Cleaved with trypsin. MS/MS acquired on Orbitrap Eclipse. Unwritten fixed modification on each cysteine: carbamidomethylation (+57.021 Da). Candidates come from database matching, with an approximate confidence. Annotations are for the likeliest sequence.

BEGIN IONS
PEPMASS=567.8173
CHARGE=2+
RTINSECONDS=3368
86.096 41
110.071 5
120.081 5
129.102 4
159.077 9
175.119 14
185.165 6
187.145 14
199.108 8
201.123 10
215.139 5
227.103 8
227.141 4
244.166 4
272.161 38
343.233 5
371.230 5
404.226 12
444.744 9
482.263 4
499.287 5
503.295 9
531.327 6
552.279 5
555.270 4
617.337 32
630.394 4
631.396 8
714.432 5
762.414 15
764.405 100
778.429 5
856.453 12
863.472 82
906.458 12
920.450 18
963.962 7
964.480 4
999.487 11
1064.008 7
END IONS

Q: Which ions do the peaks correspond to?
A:
* 175.119 = y1
* 404.226 = y3
* 503.295 = y4
* 617.337 = y5
* 764.405 = y6
* 863.472 = y7
* 159.077 = b2
* 272.161 = b3
* 371.230 = b4
* 244.166 = a3
* 343.233 = a4
* 201.123 = int. VT
* 86.096 = immonium L/I
* 120.081 = immonium F

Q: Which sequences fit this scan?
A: TGIVFNVTQR
Assignment confidence: 0.99
Competing matches: none

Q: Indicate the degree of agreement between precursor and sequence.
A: The calculated m/z comes out at 567.8169, for an error of +0.7 ppm.

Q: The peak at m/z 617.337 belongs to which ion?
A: m/z 617.337 corresponds to y5, i.e. the last 5 residues (NVTQR), charge 1+.

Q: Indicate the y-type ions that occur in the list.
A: y1, y3, y4, y5, y6 and y7.